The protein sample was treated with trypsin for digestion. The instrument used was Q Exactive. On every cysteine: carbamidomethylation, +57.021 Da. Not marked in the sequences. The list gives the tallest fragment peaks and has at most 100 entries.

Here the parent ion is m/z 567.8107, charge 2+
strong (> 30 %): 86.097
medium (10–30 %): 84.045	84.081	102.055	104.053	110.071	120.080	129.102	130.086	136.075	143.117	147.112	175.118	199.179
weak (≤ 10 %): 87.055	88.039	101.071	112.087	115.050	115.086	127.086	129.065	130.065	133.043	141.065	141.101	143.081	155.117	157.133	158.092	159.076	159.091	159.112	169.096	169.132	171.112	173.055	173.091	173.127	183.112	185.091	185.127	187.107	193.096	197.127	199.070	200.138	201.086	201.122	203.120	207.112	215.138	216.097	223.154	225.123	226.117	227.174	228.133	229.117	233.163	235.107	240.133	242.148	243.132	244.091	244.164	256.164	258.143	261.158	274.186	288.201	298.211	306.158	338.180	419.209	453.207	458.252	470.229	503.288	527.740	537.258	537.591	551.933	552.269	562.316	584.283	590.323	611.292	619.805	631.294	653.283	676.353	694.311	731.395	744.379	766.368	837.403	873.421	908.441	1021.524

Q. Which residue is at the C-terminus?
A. R, arginine.

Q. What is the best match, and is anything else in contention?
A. LLAAIAEDYR
Estimated confidence: 0.99

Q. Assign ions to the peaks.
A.
84.05: imm. E-H2O
86.10: imm. L/I
88.04: imm. D
102.06: imm. E
112.09: imm. R-NH3
136.08: imm. Y
158.09: y1-NH3
175.12: y1
199.18: a2
227.17: b2
256.16: LAA internal
298.21: b3
338.18: y2
419.21: y7++
453.21: y3
653.28: y5
766.37: y6
837.40: y7
908.44: y8
1021.52: y9

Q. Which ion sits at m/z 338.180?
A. It is y2 at m/z 338.180: the last 2 residues (YR), charge 1+.

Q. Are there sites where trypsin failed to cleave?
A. None were missed.

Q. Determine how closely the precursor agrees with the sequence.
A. The m/z calculates to 567.8113, so the error is -1.1 ppm.

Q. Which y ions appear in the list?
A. y1, y2, y3, y5, y6, y7, y8 and y9.